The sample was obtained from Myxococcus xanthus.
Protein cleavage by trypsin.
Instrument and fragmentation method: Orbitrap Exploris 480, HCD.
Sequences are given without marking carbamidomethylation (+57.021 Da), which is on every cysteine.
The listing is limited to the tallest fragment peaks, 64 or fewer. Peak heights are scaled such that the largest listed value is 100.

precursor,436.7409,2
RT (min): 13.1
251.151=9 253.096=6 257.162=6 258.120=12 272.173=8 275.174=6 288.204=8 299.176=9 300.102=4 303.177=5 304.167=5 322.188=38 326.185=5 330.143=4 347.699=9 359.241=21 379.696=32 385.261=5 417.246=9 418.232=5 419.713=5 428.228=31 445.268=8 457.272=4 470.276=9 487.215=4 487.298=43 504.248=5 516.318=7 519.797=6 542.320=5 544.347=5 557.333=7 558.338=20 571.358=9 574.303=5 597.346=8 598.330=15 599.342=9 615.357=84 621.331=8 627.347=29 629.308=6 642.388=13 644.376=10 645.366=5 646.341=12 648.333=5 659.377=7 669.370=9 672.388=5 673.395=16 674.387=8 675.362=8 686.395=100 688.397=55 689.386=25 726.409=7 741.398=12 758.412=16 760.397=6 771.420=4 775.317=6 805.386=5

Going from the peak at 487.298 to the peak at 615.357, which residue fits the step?
The spacing comes out at 128.059. That corresponds to glutamine (Q), residue mass 128.059.

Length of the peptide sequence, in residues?
Residue count: 7.

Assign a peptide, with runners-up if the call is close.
{"WAQQLAR": "firm, 98%"}

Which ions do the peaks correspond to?
686.395: y6 | 615.357: y5 | 487.298: y4 | 428.228: parent-NH3(2+) | 359.241: y3 | 598.330: y5-NH3 | 669.370: y6-NH3 | 470.276: y4-NH3